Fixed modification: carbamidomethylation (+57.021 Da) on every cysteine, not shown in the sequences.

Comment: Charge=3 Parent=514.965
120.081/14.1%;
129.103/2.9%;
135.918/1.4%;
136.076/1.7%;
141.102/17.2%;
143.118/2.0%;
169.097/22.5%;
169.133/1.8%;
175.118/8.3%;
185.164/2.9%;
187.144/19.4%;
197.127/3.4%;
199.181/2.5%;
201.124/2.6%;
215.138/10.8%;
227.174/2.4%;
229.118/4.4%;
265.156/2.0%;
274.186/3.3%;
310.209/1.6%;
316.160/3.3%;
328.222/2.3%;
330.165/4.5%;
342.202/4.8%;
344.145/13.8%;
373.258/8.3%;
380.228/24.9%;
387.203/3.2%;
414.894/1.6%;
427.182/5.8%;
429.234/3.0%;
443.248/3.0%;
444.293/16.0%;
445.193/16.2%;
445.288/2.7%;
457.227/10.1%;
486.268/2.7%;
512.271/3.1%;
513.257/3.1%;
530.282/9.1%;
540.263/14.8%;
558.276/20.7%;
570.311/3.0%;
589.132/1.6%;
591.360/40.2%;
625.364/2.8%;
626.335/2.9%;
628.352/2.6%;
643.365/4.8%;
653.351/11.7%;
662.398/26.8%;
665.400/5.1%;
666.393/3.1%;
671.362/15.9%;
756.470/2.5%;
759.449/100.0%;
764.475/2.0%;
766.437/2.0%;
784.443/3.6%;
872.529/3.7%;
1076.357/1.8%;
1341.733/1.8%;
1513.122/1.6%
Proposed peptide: TLDDILIPAFAVVR (very strong)
Mods: none
Calculated mass: 1541.8817 Da
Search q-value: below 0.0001
Observed mass: 1541.873 Da
Peak assignments:
120.081/14.1% <Imm-F>;
129.103/2.9% <unknown>;
135.918/1.4% <unknown>;
136.076/1.7% <unknown>;
141.102/17.2% <internal PA-CO>;
143.118/2.0% <unknown>;
169.097/22.5% <internal PA>;
169.133/1.8% <unknown>;
175.118/8.3% <y1>;
185.164/2.9% <unknown>;
187.144/19.4% <a2>;
197.127/3.4% <b2-H2O>;
199.181/2.5% <internal IL-CO>;
201.124/2.6% <internal LD-CO>;
215.138/10.8% <b2>;
227.174/2.4% <internal IL>;
229.118/4.4% <internal LD>;
265.156/2.0% <unknown>;
274.186/3.3% <y2>;
310.209/1.6% <unknown>;
316.160/3.3% <unknown>;
328.222/2.3% <unknown>;
330.165/4.5% <b3>;
342.202/4.8% <internal DIL>;
344.145/13.8% <internal LDD>;
373.258/8.3% <y3>;
380.228/24.9% <y7++>;
387.203/3.2% <internal PAFA>;
414.894/1.6% <unknown>;
427.182/5.8% <b4-H2O>;
429.234/3.0% <unknown>;
443.248/3.0% <unknown>;
444.293/16.0% <y4>;
445.193/16.2% <b4>;
445.288/2.7% <unknown>;
457.227/10.1% <internal LDDI>;
486.268/2.7% <internal PAFAV>;
512.271/3.1% <unknown>;
513.257/3.1% <unknown>;
530.282/9.1% <a5>;
540.263/14.8% <b5-H2O>;
558.276/20.7% <b5>;
570.311/3.0% <unknown>;
589.132/1.6% <unknown>;
591.360/40.2% <y5>;
625.364/2.8% <unknown>;
626.335/2.9% <unknown>;
628.352/2.6% <unknown>;
643.365/4.8% <a6>;
653.351/11.7% <b6-H2O>;
662.398/26.8% <y6>;
665.400/5.1% <unknown>;
666.393/3.1% <unknown>;
671.362/15.9% <b6>;
756.470/2.5% <unknown>;
759.449/100.0% <y7>;
764.475/2.0% <unknown>;
766.437/2.0% <b7-H2O>;
784.443/3.6% <b7>;
872.529/3.7% <y8>;
1076.357/1.8% <unknown>;
1341.733/1.8% <unknown>;
1513.122/1.6% <unknown>

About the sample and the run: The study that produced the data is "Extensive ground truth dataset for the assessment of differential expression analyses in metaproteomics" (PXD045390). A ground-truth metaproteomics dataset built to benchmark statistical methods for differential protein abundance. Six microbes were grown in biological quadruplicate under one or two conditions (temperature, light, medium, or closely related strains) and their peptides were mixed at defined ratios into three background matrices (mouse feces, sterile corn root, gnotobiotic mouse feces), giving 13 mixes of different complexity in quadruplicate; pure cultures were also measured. The protease here was trypsin. Instrument: Orbitrap Exploris 480, HCD.